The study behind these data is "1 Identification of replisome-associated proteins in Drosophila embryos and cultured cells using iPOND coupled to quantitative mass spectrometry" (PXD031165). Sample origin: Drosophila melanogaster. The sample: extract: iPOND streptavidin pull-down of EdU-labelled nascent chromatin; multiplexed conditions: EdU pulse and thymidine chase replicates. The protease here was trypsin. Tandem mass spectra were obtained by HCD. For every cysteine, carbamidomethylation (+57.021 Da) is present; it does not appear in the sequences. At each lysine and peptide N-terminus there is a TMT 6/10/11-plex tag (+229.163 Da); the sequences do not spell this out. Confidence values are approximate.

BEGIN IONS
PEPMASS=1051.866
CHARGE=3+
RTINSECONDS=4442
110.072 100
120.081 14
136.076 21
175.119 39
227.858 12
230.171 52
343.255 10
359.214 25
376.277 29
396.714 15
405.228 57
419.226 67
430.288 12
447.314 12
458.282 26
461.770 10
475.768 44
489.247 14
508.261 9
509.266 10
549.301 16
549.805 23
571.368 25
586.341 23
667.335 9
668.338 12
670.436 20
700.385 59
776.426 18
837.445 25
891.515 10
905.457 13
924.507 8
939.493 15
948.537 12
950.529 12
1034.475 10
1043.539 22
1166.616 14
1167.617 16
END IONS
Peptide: DIQNHLFIEAGQYNDNLYGTSVASVR 90%
Modifications: only the fixed ones
Chemical formula: C136[13C]4H214N37[15N]O45
Calculated mass: 3152.5730 Da
Intensity explained: 61%
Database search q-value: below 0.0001
Observed mass: 3152.576 Da
Order taken from the database: D1-I2, I8-D15, N16-L17, G19-V25
Peak labels: 110.072 [imm(H)], 419.226 [b5++], 700.385 [b4], 230.171 [cleaved tag], 475.768 [b6++], 175.119 [y1], 458.282 [b2], 837.445 [b5], 586.341 [b3], 136.076 [imm(Y)], 776.426 [y8], 549.301 [b7++], 1167.617 [y11 isotope], 939.493 [y9], 1166.616 [y11], 120.081 [imm(F)], 430.288 [a2], 950.529 [b6]